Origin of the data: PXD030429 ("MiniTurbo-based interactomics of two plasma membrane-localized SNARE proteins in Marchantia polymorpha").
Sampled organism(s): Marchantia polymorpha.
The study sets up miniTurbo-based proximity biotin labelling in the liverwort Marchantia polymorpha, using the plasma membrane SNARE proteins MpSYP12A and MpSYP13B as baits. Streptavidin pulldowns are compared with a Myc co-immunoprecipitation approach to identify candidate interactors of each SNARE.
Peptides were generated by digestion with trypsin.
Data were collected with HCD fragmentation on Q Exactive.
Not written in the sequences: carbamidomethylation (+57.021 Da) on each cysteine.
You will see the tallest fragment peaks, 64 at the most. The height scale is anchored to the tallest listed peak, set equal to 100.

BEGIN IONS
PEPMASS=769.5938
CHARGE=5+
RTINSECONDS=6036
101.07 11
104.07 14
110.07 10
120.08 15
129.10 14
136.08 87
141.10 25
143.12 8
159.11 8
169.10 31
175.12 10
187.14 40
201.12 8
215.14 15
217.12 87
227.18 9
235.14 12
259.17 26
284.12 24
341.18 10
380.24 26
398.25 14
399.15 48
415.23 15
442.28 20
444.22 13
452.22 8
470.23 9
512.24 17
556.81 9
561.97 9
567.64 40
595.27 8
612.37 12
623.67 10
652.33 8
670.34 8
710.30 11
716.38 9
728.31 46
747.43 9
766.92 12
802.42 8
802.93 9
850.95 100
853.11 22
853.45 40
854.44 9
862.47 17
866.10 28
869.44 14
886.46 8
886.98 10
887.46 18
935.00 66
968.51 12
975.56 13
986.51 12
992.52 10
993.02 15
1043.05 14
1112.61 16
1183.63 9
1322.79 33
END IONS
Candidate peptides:
1. EGSITSIQAVYVPADDLTDPAPATTFAHLDATTVLSR (prob. 0.90)
Calculated monoisotopic mass: 3842.9214 Da; Share of listed intensity explained: 62%; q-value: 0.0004; From protein: ATP synthase subunit beta, chloroplastic (atpB, P06284); Position in protein: 316-352; Organism: Marchantia polymorpha
Fragment assignments: [(175.12, "y1 +R"), (747.43, "y7"), (862.47, "y8 +D"), (975.56, "y9 +L"), (1112.61, "y10 +H"), (556.81, "y10²⁺"), (1183.63, "y11 +A"), (716.38, "y13²⁺ +TF"), (766.92, "y14²⁺ +T"), (802.42, "y15²⁺ +A"), (850.95, "y16²⁺ +P"), (567.64, "y16³⁺"), (886.46, "y17²⁺ +A"), (935.00, "y18²⁺ +P"), (623.67, "y18³⁺"), (992.52, "y19²⁺ +D"), (1043.05, "y20²⁺ +T"), (866.10, "y25³⁺"), (887.46, "b9"), (986.51, "b10 +V"), (470.23, "b5-H2O"), (670.34, "b7-H2O"), (869.44, "b9-H2O"), (968.51, "b10-H2O"), (141.10, "internal PA-CO"), (169.10, "internal PA"), (187.14, "internal IT-CO"), (201.12, "internal SI"), (215.14, "internal IT"), (284.12, "internal PAD"), (399.15, "internal PADD"), (512.24, "internal PADDL"), (101.07, "Q immonium"), (110.07, "H immonium"), (120.08, "F immonium"), (136.08, "Y immonium"), (802.93, "y15²⁺ isotope"), (993.02, "y19²⁺ isotope")]